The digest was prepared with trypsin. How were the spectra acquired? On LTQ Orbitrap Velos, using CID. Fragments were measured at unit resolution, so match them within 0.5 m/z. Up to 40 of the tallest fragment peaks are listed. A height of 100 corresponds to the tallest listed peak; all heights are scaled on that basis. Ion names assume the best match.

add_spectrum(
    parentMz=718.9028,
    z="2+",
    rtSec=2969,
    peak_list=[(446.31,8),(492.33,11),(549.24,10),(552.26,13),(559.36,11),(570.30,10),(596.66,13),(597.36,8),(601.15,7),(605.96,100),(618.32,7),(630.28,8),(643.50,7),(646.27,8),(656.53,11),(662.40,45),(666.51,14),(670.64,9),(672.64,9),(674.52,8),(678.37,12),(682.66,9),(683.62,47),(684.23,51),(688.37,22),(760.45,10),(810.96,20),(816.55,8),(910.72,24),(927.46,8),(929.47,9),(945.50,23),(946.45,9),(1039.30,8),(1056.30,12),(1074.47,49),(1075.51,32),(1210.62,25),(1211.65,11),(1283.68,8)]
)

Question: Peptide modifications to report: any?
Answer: Yes, record a heavy SILAC label on K3 and a heavy SILAC label on K11.

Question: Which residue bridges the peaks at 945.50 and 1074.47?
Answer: Taking the difference yields 128.97, in agreement with glutamate (E), residue mass 129.04.

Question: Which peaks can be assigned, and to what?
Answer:
mz,ion
446.31,y3
559.36,y4
688.37,y5
816.55,y6
945.50,y7
1074.47,y8
1210.62,y9
605.96,y9++
662.40,y10++
492.33,b4
927.46,y7-H2O
946.45,y7 iso1
1075.51,y8 iso1
1211.65,y9 iso1

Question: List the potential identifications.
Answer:
  ILK(+8)EEQELYQK(+8) [0.99]

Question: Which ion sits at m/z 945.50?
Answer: Ion: y7. m/z: 945.50. Corresponds to the last 7 residues (EQELYQK), charge 1+.